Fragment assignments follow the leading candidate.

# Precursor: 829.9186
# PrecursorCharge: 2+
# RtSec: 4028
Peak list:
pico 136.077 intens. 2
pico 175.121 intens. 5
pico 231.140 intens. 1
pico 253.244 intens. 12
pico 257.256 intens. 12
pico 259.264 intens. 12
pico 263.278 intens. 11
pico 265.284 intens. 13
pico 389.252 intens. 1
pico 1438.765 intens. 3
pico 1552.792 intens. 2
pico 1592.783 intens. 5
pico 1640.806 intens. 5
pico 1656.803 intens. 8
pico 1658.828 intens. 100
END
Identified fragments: [(175.121, "y1+"), (389.252, "y3+"), (1658.828, "precursor+"), (136.077, "Y immonium")]
Proposed peptide: [+304.2071]-SQATNYGEDLTR
Probability: 0.60
Precursor neutral mass: 1657.823 Da

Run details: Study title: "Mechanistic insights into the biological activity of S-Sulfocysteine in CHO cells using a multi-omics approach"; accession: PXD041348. The sample analysed here came from Cricetulus griseus. Sample details: run type: fraction series; strain: CHO-K1 GS; material: cells; extract: tryptic peptides, high pH reversed-phase fraction; fraction: fraction 1. Digestion: trypsin. Instrument: timsTOF Pro.